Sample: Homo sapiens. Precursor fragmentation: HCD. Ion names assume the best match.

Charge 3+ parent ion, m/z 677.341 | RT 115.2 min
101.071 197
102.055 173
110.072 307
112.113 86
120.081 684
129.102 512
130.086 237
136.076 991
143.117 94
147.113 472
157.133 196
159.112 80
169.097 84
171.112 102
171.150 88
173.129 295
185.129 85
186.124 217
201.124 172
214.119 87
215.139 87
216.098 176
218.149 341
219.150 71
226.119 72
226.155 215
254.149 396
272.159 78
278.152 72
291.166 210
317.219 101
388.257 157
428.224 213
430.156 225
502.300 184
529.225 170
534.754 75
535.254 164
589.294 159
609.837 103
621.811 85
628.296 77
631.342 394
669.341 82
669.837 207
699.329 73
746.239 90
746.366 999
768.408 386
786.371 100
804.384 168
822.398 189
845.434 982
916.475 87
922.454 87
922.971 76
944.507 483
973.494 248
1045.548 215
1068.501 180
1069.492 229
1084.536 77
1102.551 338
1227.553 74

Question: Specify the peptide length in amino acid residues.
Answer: Peptide length = 19 residues.

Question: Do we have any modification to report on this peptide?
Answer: No.

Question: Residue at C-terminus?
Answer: Lysine (K).

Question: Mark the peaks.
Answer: [(101.07, "immonium Q"), (102.06, "immonium E"), (120.08, "immonium F"), (129.10, "y1-H2O"), (130.09, "y1-NH3"), (136.08, "immonium Y"), (143.12, "a2"), (147.11, "y1"), (159.11, "y3++"), (171.11, "b2"), (201.12, "y2-NH3"), (216.10, "int SQ"), (218.15, "y2"), (254.15, "b3-H2O"), (272.16, "b3"), (317.22, "y3"), (388.26, "y4"), (430.16, "int DENA"), (502.30, "y5"), (589.29, "b6-H2O"), (631.34, "y6"), (746.37, "y7"), (804.38, "b8-H2O"), (822.40, "b8"), (845.43, "y8"), (944.51, "y9"), (1045.55, "y10"), (1068.50, "b10-H2O"), (1069.49, "b10-NH3")]

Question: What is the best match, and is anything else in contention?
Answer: LGTSTFSQYTVVDENAVAK (almost certain, 99%)

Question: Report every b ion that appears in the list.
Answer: b2, b3 and b8.